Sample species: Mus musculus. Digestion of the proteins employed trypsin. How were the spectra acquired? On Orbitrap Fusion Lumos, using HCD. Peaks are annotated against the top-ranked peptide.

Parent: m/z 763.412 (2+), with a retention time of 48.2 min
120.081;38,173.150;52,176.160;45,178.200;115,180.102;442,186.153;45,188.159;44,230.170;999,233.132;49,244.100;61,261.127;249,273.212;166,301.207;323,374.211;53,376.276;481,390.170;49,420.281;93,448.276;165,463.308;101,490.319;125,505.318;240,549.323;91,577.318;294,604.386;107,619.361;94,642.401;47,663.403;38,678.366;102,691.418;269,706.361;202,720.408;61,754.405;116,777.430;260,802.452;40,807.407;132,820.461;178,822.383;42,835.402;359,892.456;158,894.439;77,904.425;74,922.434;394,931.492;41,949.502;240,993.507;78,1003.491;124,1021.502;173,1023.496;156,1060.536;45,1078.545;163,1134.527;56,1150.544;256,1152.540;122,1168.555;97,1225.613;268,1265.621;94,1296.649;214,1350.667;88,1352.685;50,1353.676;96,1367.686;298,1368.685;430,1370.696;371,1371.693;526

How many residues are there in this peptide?
It contains 9 residues.

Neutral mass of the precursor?
1524.809 Da = 2 × (m/z − 1.00728).

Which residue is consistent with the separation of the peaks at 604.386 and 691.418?
Peak-to-peak difference 87.032; matches serine (S), residue mass 87.032.

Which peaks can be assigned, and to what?
376.28	y1 +K(+229.16)
505.32	y2 +E
604.39	y3 +V
691.42	y4 +S
820.46	y5 +E
949.50	y6 +E
1078.55	y7 +E
1225.61	y8 +F
301.21	b1 +(+229.16)-A
448.28	b2 +F
577.32	b3 +E
706.36	b4 +E
835.40	b5 +E
922.43	b6 +S
1021.50	b7 +V
1150.54	b8 +E
802.45	y5-18
931.49	y6-18
1060.54	y7-18
904.43	b6-18
1003.49	b7-18
273.21	a1
420.28	a2
549.32	a3
678.37	a4
807.41	a5
894.44	a6
993.51	a7
754.41	p-18(2+)
120.08	imm. F
230.17	whole tag

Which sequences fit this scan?
(+229.16)-AFEEESVEK(+229.16) (confidence 99%)

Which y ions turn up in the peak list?
y1, y2, y3, y4, y5, y6, y7 and y8.

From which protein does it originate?
Chitinase-like protein 3 (Chil3, O35744), residues 165 to 173.

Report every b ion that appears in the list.
b1, b2, b3, b4, b5, b6, b7 and b8.

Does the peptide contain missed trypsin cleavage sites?
The peptide contains none.